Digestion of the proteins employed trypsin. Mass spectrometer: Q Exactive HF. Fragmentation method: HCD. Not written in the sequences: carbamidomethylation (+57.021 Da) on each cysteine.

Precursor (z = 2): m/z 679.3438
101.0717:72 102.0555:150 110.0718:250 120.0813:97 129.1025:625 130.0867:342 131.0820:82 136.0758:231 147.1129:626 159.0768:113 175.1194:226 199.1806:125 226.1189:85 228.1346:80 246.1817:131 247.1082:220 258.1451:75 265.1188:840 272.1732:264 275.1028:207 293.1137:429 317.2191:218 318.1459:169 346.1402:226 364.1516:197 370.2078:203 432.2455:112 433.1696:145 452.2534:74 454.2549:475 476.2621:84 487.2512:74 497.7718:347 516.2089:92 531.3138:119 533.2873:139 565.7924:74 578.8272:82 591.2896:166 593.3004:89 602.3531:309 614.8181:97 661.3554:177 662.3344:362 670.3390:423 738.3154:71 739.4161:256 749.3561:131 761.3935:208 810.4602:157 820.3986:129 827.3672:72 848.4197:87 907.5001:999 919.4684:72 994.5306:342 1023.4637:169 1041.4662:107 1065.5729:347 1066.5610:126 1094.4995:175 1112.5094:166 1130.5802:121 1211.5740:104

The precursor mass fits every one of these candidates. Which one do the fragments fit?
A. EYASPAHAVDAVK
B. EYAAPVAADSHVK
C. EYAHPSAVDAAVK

Option: A; peptide: EYASPAHAVDAVK. b and y ions that find a matching peak: 21 for A, 11 for B and 14 for C.

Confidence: 99%
Peaks accounted for:
147.1129: y_1
246.1817: y_2
317.2191: y_3
432.2455: y_4
531.3138: y_5
602.3531: y_6
739.4161: y_7
370.2078: y_7 2+
907.5001: y_9
454.2549: y_9 2+
994.5306: y_10
497.7718: y_10 2+
1065.5729: y_11
533.2873: y_11 2+
614.8181: y_12 2+
293.1137: b_2
364.1516: b_3
827.3672: b_8
1041.4662: b_10
1112.5094: b_11
1211.5740: b_12
129.1025: y_1-H2O
130.0867: y_1-NH3
275.1028: b_2-H2O
346.1402: b_3-H2O
433.1696: b_4-H2O
738.3154: b_7-H2O
1023.4637: b_10-H2O
1094.4995: b_11-H2O
102.0555: a_1
265.1188: a_2
670.3390: prec-H2O 2+
131.0820: int. AS-CO
159.0768: int. AS
476.2621: int. PAHAV
591.2896: int. PAHAVD
110.0718: imm H
136.0758: imm Y